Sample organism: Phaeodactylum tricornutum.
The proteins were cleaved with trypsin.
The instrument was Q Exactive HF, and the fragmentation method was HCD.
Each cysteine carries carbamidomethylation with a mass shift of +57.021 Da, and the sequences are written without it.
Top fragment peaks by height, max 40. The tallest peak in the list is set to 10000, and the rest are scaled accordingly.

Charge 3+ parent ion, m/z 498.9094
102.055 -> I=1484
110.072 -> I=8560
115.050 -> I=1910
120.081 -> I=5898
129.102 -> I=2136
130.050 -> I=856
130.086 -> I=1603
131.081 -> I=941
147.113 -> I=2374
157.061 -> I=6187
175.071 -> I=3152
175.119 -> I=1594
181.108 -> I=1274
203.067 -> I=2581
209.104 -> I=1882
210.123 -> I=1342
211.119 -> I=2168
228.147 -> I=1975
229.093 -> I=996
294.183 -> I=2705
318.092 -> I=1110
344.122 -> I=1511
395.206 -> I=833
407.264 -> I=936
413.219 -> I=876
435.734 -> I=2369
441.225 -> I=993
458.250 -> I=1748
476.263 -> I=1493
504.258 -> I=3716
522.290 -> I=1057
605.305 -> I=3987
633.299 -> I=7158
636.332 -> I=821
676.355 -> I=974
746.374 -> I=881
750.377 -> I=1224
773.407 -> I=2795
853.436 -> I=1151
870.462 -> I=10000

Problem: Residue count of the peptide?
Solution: Length: 13 residues.

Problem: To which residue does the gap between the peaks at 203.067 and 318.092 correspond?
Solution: It works out to 115.025, which fits aspartate (D) (residue mass 115.027).

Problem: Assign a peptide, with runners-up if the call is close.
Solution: SDDVAHPPAFPWR
Conf.: 99%
Lower-ranked matches: none close

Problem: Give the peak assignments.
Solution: 110.072 [imm(H)]; 120.081 [imm(F)]; 175.071 [a2]; 175.119 [y1]; 181.108 [internal-AH-CO]; 203.067 [b2]; 209.104 [internal-AH]; 318.092 [b3]; 413.219 [internal-PPAF]; 435.734 [y7++]; 441.225 [y3-NH3]; 458.250 [y3]; 504.258 [y8++]; 676.355 [y5]; 773.407 [y6]; 853.436 [y7-NH3]; 870.462 [y7]

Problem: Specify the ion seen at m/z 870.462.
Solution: The peak at m/z 870.462 is the ion y7, which here means the last 7 residues (PPAFPWR), charge 1+.

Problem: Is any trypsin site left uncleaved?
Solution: It has none.

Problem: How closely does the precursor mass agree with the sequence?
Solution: Compared with the calculated m/z (498.9090), the error amounts to +0.8 ppm.